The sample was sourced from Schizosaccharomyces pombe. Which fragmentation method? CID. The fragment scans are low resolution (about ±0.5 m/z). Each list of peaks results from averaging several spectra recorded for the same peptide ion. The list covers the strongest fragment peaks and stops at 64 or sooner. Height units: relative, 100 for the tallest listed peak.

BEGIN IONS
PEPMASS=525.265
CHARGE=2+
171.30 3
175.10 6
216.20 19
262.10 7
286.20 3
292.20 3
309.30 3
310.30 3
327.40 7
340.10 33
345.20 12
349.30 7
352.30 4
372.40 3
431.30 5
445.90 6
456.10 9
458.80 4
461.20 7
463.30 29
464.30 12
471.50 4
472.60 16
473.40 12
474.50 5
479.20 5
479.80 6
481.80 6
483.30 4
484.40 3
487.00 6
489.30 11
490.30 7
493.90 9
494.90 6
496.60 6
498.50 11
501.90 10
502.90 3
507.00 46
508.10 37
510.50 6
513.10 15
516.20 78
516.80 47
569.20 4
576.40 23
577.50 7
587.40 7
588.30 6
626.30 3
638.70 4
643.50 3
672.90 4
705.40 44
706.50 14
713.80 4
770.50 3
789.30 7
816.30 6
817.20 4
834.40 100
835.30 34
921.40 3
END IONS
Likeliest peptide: SKEEINSSR
Estimated confidence: 99%
Mods: none | Chemical formula: C41H72N14O18 | Monoisotopic mass: 1048.5149 Da | Share of listed intensity explained: 49% | Protein match: Small ribosomal subunit protein mS26 (SPBC19F8.05, O60169) | Protein's organism: Schizosaccharomyces pombe | Order not fixed by the main ion series: none
Interpreted peaks:
  175.10 y1
  216.20 b2
  345.20 b3
  349.30 y3
  463.30 y4
  464.30 y4 isotope
  481.80 y8++
  516.20 precursor-H2O++
  576.40 y5
  577.50 y5 isotope
  587.40 b5
  705.40 y6
  706.50 y6 isotope
  770.50 b7-H2O
  834.40 y7
  835.30 y7 isotope